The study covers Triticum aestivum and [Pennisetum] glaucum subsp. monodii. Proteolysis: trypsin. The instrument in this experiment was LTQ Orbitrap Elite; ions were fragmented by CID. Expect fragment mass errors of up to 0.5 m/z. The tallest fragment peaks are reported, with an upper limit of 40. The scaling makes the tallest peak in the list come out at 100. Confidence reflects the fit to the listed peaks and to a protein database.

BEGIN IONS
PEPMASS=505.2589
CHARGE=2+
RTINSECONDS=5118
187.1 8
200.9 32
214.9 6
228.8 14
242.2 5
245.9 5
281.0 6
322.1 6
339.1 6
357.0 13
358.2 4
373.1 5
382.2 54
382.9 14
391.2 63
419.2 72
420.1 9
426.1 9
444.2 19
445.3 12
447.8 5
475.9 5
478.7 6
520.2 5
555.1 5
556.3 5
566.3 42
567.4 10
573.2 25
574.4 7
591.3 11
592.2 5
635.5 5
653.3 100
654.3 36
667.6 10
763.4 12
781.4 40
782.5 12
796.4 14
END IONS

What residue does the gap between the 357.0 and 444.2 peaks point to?
The step is 87.2; serine (S) has residue mass 87.0 and matches it.

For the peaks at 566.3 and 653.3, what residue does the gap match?
A residue mass of 87.0, that of serine (S), matches the observed gap of 87.0.

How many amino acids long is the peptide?
Length: 8 residues.

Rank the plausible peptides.
1. DLQSFPFR (confidence 0.99)

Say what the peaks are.
322.1 -> y2, 419.2 -> y3, 566.3 -> y4, 653.3 -> y5, 781.4 -> y6, 391.2 -> y6(2+), 447.8 -> y7(2+), 357.0 -> b3, 444.2 -> b4, 591.3 -> b5, 763.4 -> y6-18, 339.1 -> b3-18, 426.1 -> b4-18, 573.2 -> b5-18, 358.2 -> b3 iso1, 420.1 -> y3 iso1, 567.4 -> y4 iso1, 592.2 -> b5 iso1, 654.3 -> y5 iso1, 782.5 -> y6 iso1

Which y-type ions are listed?
y2, y3, y4, y5, y6 and y7.

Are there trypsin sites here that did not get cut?
There are none.

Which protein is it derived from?
Heat shock 70 kDa protein 14 (CFC21_010900, A0A9R1IVG4, Triticum aestivum), residues 83 to 90 (shared; other genes: 2).